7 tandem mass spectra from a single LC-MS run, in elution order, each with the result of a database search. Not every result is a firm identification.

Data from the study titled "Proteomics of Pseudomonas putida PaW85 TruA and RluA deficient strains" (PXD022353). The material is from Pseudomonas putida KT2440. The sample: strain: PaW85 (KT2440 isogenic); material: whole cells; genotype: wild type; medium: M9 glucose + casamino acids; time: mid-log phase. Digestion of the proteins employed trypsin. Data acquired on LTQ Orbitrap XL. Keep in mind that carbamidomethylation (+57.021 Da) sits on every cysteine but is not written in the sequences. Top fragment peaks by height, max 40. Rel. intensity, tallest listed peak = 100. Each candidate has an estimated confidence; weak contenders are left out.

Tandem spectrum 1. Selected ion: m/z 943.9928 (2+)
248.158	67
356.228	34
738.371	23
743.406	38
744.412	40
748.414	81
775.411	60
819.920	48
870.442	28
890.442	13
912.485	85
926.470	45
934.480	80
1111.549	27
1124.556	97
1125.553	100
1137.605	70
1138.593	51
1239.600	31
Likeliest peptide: no reliable match

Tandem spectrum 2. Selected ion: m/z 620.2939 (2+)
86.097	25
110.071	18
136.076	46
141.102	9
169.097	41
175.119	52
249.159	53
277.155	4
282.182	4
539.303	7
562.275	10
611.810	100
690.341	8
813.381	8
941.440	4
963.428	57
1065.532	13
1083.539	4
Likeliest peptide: LYGSEQGMQAR - 0.75; alternatively something else - 0.25
Labelled peaks: 86.097 L/I immonium, 136.076 Y immonium, 175.119 y1+, 249.159 a2+, 277.155 b2+, 562.275 y5+, 690.341 y6+, 963.428 y9+

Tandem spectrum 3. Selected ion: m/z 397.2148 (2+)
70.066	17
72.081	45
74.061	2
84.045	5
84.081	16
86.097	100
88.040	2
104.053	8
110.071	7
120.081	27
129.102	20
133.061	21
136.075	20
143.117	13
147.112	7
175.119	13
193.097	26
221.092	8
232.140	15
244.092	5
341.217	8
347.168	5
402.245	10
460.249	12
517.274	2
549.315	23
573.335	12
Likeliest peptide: YGIEVGR - 0.55; alternatively YGLVEGR - 0.10; alternatively something else - 0.35
Labelled peaks for the first candidate: 72.081 V immonium, 84.045 E-H2O immonium, 86.097 L/I immonium, 136.075 Y immonium, 175.119 y1+, 193.097 a2+, 221.092 b2+, 232.140 y2+, 460.249 y4+, 573.335 y5+

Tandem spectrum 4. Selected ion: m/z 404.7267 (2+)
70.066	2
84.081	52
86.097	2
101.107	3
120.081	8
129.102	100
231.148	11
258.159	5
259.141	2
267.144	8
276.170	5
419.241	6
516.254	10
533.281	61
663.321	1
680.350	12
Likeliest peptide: KFGIGMR - 0.40; alternatively something else - 0.60
Labelled peaks: 84.081 K-NH3 immonium, 86.097 L/I immonium, 101.107 a1+, 120.081 F immonium, 258.159 b2-H2O+, 259.141 b2-NH3+, 267.144 y5++, 276.170 b2+, 516.254 y5-NH3+, 533.281 y5+, 663.321 y6-NH3+, 680.350 y6+

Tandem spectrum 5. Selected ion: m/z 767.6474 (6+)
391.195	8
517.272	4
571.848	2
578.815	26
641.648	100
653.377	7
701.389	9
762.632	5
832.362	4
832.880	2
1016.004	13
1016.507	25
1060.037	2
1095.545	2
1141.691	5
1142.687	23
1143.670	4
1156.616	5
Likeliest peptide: none found

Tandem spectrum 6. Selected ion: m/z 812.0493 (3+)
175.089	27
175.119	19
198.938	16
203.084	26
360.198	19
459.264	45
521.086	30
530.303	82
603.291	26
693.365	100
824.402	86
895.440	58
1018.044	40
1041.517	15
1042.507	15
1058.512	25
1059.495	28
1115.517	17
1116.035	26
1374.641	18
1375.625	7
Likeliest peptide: unidentified
Seems to contain ions of: AMLDDLRNATGTDYAMYAVANR [z=3] - 175.119 y1+, 203.084 b2+, 360.198 y3+, 459.264 y4+, 530.303 y5+, 693.365 y6+, 824.402 y7+, 895.440 y8+, 1058.512 y9+, 1374.641 b13+

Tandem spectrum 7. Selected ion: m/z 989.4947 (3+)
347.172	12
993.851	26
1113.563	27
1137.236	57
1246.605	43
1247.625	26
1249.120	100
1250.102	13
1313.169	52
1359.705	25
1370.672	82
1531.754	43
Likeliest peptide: no reliable match